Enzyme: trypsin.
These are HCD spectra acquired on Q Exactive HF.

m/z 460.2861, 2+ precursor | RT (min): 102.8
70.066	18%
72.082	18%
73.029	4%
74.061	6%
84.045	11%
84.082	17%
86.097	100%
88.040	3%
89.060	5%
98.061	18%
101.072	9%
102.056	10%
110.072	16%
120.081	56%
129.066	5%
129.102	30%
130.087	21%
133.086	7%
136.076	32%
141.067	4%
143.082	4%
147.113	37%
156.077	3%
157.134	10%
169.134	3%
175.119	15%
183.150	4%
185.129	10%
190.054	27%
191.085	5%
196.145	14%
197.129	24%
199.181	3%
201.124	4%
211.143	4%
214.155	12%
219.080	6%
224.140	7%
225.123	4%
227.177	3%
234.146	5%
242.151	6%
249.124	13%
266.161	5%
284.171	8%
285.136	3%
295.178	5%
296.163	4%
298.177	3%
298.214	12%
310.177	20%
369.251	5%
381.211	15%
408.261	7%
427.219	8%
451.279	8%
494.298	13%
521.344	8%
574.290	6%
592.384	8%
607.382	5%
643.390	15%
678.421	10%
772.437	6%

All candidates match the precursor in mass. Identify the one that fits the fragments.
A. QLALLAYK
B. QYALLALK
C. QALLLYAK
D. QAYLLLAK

The peptide is QLALLAYK (A).

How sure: 0.99
Annotation:
mz,ion
84.045,Q-NH3 immonium
84.082,K-NH3 immonium
86.097,L/I immonium
101.072,a1
129.102,y1-H2O
130.087,y1-NH3
136.076,Y immonium
147.113,y1
157.134,internal LA-CO
185.129,internal LA
199.181,internal LL-CO
214.155,a2
224.140,b2-H2O
225.123,b2-NH3
227.177,internal LL
242.151,b2
295.178,b3-H2O
296.163,b3-NH3
298.214,internal LAL
310.177,y2
369.251,internal ALLA
381.211,y3
408.261,b4-H2O
451.279,precursor-H2O++
494.298,y4
521.344,b5-H2O
592.384,b6-H2O
607.382,y5
678.421,y6